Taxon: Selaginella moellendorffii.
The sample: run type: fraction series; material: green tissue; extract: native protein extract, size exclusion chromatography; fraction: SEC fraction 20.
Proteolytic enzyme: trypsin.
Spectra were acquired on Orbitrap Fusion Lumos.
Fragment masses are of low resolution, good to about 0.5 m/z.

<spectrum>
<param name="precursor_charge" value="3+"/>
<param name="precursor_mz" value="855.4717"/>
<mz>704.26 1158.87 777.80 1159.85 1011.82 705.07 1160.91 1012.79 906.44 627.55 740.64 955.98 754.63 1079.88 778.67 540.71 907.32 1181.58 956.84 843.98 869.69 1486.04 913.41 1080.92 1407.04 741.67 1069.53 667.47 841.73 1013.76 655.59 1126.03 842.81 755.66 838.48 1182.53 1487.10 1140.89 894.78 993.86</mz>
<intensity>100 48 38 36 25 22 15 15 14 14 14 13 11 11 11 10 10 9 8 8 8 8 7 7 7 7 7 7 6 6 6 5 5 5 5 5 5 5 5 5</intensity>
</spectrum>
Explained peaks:
y6: 627.55
y7 +L: 740.64
y8 +E: 869.69
y10 +PL: 1079.88
y10++: 540.71
y13 +PDD: 1407.04
y13++: 704.26
y14++ +F: 777.80
y17++ +SGL: 906.44
y18++ +V: 955.98
y21++ +GGI: 1069.53
y22++ +L: 1126.03
b8: 655.59
b9 +V: 754.63
b10 +S: 841.73
b12 +GL: 1011.82
b13 +F: 1158.87
b16 +PDD: 1486.04
b19++ +PLE: 913.41
b24++: 1181.58
b12-H2O: 993.86
b13-H2O: 1140.89
y7 M+1: 741.67
b9 M+1: 755.66
b12 M+1: 1012.79
y10 M+1: 1080.92
b13 M+1: 1159.85
b16 M+1: 1487.10
Top candidate: SGGLLGGIVSGLFPDDPLELNPVLGK (prob. 90%)
Molecular formula: C117H190N28O36
Mass error: +1.4 ppm
Cleavages seen: 12 of 25
Neutral mass: 2563.393 Da